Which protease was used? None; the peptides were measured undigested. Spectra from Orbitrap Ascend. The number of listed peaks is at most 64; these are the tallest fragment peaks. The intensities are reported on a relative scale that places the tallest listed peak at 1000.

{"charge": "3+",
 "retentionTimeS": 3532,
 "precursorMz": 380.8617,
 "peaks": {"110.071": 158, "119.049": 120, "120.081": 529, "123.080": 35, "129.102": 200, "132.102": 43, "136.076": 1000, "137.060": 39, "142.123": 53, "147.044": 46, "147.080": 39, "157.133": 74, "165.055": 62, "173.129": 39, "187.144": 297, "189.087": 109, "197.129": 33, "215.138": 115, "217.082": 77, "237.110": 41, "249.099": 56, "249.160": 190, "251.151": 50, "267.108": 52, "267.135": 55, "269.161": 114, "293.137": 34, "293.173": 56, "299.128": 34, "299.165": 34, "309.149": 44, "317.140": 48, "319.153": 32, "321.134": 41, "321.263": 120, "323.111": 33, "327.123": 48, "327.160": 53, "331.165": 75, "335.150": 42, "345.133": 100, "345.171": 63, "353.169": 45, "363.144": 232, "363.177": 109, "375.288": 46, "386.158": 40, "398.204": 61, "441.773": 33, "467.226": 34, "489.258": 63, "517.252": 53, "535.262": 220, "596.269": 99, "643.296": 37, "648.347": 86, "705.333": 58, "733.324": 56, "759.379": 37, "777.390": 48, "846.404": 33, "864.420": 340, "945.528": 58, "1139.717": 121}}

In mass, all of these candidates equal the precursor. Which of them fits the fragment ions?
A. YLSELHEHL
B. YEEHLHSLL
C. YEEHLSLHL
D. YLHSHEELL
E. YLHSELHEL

A: YLSELHEHL. Matched b and y ions per candidate: 8 for A, 2 for B, 3 for C, 3 for D and 4 for E.

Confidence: 0.99
Labelled peaks: 136.076 [Imm-Y]; 864.420 [y7]; 535.262 [y4]; 249.160 [a2]; 110.071 [Imm-H]; 269.161 [y2]; 648.347 [y5]; 489.258 [y8(2+)]; 398.204 [y3]; 517.252 [y4-18]; 251.151 [y2-18]; 777.390 [y6]; 132.102 [y1]; 759.379 [y6-18]; 467.226 [internal-SELH]; 846.404 [y7-18]